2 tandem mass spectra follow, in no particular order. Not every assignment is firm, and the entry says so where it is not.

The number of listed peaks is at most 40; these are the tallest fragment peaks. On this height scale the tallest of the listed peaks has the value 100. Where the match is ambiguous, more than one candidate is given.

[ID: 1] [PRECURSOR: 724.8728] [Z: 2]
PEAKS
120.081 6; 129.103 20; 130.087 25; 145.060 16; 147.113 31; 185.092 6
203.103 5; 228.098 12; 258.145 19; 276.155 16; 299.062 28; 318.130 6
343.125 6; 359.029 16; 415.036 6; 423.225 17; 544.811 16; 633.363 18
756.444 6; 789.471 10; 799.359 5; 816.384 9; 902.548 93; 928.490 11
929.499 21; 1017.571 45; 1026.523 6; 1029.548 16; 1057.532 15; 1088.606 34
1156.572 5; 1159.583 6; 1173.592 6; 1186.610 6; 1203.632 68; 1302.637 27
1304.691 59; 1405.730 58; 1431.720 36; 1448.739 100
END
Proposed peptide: (carb)-TTDADLRPLFEK (75%)
Peak annotations:
120.081  immonium F
129.103  y1-18
130.087  y1-17
145.060  b1
147.113  y1
228.098  b2-18
258.145  y2-18
276.155  y2
343.125  b3-18
423.225  y3
544.811  y9^2
633.363  y5
789.471  y6
799.359  b7-17
816.384  b7
902.548  y7
1017.571  y8
1026.523  b9
1088.606  y9
1156.572  b10-17
1173.592  b10
1186.610  y10-17
1203.632  y10
1302.637  b11
1304.691  y11
1448.739  p

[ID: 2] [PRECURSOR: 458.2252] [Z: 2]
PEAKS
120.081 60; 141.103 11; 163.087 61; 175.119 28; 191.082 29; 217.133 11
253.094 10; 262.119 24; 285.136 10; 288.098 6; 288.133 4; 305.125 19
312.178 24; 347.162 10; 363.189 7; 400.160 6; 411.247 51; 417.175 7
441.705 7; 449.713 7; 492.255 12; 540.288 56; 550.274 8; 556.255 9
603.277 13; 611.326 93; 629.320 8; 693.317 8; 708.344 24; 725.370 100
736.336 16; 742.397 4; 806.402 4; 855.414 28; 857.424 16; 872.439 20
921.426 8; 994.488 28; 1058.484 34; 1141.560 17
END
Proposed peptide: (carb)-FNAEVHR (80%)
Peak annotations:
120.081  immonium F
163.087  a1
175.119  y1
191.082  b1
288.098  b2-17
305.125  b2
312.178  y2
363.189  y6^2
411.247  y3
449.713  p-17^2
540.288  y4
611.326  y5
708.344  y6-17
725.370  y6

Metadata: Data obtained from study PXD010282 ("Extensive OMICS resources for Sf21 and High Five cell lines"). Organisms in this study: Spodoptera frugiperda and Trichoplusia ni. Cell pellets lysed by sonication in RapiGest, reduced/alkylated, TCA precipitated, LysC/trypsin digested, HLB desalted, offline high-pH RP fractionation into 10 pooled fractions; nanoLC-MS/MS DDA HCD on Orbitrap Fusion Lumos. Proteins were subjected to digestion with trypsin. These are deconvoluted peaks, so an ion of higher charge, the precursor included, can appear at its 1+ m/z.